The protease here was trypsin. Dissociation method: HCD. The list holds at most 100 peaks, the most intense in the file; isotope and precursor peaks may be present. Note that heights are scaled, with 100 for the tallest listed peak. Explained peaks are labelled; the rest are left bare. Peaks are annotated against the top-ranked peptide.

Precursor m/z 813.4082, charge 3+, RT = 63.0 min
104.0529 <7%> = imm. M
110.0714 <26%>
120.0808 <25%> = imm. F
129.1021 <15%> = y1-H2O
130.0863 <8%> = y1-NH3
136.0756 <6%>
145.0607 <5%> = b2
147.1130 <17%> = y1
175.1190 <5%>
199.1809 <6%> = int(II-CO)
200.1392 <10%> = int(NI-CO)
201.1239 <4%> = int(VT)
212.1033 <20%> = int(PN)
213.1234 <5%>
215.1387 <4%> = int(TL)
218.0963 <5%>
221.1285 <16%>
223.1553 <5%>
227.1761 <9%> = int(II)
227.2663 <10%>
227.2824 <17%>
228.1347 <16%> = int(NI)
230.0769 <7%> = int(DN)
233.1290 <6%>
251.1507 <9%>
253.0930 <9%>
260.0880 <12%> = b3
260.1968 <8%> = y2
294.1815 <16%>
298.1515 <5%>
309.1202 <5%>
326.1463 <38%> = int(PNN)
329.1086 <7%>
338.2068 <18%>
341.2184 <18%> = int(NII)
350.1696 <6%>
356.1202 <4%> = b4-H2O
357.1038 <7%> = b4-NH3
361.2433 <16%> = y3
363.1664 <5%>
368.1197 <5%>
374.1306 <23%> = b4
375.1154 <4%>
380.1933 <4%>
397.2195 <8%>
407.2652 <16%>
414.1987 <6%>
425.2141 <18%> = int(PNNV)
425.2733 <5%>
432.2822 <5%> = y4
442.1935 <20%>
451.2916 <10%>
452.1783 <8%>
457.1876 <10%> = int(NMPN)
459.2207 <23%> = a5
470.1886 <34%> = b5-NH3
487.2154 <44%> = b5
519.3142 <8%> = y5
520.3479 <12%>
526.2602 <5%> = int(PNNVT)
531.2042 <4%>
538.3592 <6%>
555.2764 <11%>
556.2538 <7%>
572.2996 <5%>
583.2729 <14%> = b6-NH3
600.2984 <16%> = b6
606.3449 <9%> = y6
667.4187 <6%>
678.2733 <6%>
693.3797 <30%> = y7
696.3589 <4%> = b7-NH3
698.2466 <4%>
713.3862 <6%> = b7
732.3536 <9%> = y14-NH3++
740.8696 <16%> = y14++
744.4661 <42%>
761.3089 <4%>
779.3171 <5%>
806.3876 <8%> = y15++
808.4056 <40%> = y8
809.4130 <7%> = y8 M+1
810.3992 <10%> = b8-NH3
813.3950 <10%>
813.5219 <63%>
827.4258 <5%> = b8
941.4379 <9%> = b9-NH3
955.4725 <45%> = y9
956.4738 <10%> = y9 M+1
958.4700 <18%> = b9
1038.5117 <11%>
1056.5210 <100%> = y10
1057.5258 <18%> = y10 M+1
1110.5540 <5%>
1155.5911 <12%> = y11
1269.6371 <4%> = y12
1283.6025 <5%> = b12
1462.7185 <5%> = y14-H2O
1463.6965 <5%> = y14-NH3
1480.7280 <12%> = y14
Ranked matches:
1. SGDNIILNMPNNVTFDSSSATLK: highly likely
Calculated monoisotopic mass: 2437.1795 Da
Precursor mass error: +9.5 ppm
Intensity explained: 64%
Backbone bonds with an ion: 20 of 22
Residues whose order the peaks leave open: S1-G2, P10-N11